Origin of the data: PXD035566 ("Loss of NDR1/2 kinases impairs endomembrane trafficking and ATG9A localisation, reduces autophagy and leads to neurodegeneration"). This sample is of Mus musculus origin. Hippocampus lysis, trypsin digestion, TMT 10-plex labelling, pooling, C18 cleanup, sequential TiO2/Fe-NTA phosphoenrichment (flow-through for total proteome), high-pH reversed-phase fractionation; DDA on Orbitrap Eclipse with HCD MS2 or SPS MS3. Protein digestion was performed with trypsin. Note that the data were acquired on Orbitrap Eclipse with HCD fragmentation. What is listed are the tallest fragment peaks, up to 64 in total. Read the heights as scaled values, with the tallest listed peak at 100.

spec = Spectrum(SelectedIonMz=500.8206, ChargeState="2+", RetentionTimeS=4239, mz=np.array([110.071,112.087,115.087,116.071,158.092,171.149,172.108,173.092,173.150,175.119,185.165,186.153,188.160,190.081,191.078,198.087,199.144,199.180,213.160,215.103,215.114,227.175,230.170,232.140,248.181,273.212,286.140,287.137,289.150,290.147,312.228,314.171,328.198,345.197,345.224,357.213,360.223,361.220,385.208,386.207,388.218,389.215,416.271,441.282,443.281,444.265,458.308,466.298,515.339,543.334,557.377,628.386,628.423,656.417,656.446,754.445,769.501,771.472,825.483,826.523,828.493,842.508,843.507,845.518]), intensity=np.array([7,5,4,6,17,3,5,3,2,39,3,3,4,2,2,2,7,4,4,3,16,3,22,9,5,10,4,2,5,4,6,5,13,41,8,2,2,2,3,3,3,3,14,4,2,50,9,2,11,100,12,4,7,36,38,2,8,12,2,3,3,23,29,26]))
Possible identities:
1. [+229.1629]-DVVILGR | 0.99
Chemical formula: C42[13C]4H82N11[15N]O12 | Mass error: -1.3 ppm | Intensity explained: 71% | Backbone bonds with an ion: 6 of 6 | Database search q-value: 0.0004 | Neutral mass: 999.627 Da
Peak labels: 112.087 [imm R-NH3], 158.092 [y1-NH3+], 171.149 [internal-VV-CO], 175.119 [y1+], 185.165 [internal-VI-CO], 199.144 [internal-VV], 199.180 [internal-IL-CO], 213.160 [internal-VI], 215.114 [y2-NH3+], 227.175 [internal-IL], 230.170 [whole tag], 232.140 [y2+], 312.228 [internal-VVI], 328.198 [y3-NH3+], 345.197 [b1+], 345.224 [y3+], 416.271 [a2+], 441.282 [y4-NH3+], 444.265 [b2+], 458.308 [y4+], 515.339 [a3+], 543.334 [b3+], 557.377 [y5+], 628.423 [a4+], 656.417 [b4+], 656.446 [y6+], 769.501 [b5+], 826.523 [b6+]